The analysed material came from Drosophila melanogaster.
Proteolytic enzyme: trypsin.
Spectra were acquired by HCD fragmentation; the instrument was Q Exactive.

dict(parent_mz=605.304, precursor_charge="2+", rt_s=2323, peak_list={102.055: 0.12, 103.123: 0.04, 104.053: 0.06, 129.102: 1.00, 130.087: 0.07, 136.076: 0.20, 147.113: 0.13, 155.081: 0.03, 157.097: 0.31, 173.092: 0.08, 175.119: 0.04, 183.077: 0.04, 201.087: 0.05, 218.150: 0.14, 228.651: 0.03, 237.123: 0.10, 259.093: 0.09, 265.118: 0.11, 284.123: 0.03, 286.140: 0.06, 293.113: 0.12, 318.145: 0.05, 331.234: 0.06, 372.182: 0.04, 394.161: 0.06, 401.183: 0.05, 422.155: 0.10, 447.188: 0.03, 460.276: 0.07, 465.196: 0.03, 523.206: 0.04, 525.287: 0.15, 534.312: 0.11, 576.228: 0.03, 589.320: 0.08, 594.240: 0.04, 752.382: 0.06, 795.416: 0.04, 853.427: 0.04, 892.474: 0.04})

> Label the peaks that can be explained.
102.055 imm. E; 129.102 a(2); 130.087 y(1)-NH3; 136.076 imm. Y; 147.113 y(1); 155.081 internal AT-H2O; 157.097 b(2); 173.092 internal AT; 183.077 internal EA-H2O; 201.087 internal EA; 218.150 y(2); 237.123 internal TY-CO; 259.093 internal EE; 265.118 internal TY; 286.140 b(3); 293.113 internal YE; 331.234 y(3); 394.161 internal TYE; 422.155 internal YEE; 460.276 y(4); 465.196 internal EATY; 523.206 internal TYEE; 589.320 y(5); 752.382 y(6); 853.427 y(7)

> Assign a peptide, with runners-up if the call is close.
GVEATYEEIAK
Confidence: 99%